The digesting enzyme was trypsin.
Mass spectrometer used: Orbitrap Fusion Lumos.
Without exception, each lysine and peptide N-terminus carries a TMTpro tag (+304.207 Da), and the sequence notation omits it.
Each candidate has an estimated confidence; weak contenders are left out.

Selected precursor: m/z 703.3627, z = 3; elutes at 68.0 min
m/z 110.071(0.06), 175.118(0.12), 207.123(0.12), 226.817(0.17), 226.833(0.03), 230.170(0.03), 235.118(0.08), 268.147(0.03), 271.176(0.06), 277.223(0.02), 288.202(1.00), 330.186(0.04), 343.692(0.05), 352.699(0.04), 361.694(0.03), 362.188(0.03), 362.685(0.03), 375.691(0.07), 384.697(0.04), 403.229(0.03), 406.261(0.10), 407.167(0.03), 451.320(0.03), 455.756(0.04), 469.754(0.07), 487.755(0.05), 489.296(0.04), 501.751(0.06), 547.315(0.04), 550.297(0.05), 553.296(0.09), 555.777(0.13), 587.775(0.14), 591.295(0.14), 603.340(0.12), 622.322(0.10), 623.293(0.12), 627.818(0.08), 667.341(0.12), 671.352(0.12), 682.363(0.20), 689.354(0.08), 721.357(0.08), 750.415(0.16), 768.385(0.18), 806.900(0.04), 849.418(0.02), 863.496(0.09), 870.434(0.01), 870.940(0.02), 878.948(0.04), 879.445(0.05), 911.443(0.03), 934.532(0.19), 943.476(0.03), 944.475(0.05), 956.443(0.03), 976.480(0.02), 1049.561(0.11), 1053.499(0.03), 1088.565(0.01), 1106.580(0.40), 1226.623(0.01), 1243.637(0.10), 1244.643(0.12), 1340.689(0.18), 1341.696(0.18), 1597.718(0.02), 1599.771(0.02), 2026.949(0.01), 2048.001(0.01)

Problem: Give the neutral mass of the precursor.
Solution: 2107.066 Da, from (m/z − 1.00728) × 3.

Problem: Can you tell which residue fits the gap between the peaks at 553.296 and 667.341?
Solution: With a residue mass of 114.043, asparagine (N) matches the gap of 114.045.

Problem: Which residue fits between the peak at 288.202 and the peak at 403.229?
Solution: The gap equals 115.027 and corresponds to aspartate (D), which has a residue mass of 115.027.

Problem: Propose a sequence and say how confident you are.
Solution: TM[Oxidation]NTPHGDAITVFDLR
Probability correct: 99%

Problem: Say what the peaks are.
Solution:
y1 +R: 175.118
y2 +L: 288.202
y3 +D: 403.229
y4 +F: 550.297
y6 +TV: 750.415
y7 +I: 863.496
y8 +A: 934.532
y9 +D: 1049.561
y10 +G: 1106.580
y11 +H: 1243.637
y11(2+): 622.322
y12 +P: 1340.689
b1 +T: 406.261
b2 +M[Oxidation]: 553.296
b3 +N: 667.341
b4 +T: 768.385
b6(2+) +PH: 501.751
b8(2+) +GD: 587.775
b9(2+) +A: 623.293
y2-NH3: 271.176
y10-H2O: 1088.565
y11-NH3: 1226.623
b2-CH4SO: 489.296
b3-CH4SO: 603.340
b11-H2O(2+): 721.357
internal PH-CO: 207.123
internal PH: 235.118
internal PHGD: 407.167
H immonium: 110.071
y11 isotope: 1244.643
y12 isotope: 1341.696